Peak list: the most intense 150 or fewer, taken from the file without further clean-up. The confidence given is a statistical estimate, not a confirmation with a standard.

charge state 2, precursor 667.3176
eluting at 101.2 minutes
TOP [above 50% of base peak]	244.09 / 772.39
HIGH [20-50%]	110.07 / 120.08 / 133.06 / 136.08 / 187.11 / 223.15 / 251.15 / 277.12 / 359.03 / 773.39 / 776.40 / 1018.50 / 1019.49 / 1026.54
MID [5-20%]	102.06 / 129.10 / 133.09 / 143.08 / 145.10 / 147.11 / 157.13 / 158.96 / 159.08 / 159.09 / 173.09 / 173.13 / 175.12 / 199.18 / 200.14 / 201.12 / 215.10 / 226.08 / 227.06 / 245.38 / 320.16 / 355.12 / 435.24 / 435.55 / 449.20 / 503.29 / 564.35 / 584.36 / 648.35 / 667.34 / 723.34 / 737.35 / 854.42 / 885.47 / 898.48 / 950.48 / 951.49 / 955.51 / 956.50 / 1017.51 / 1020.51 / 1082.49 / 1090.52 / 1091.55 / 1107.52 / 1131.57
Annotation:
  244.09 b2
  776.40 y6
  175.12 y1
  159.09 Imm-W
  435.24 y3
  955.51 y8-CH4SO
  898.48 y7-CH4SO
  226.08 b2-H2O
  648.35 y5
  355.12 b4-NH3
  227.06 b2-NH3
Best candidate: DQAGWQNVLM(ox)R [very strong]
Mods: oxidation on M10 | Molecular formula: C56H88N18O18S | Theoretical neutral mass: 1332.6245 Da | Error: -2.9 ppm | Matched intensity: 17% | Source protein: Saccharopine dehydrogenase [NAD(+), L-lysine-forming] (LYS1, P38998) | Position in protein: 100-110 | Precursor neutral mass: 1332.621 Da | Stretches of unproven order: D1-Q2, A3-W5, N7-V8, L9-M10

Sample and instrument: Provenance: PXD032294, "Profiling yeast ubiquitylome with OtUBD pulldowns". The sample originates from Saccharomyces cerevisiae. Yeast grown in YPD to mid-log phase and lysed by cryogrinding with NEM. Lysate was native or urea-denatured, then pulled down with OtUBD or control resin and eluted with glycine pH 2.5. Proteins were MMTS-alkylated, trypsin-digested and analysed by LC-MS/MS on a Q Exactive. Sample details: material: whole cell lysate, affinity pulldown eluate; medium: YPD; time: mid-exponential phase. Enzymatic digestion was performed using trypsin. Spectrometer: Q Exactive.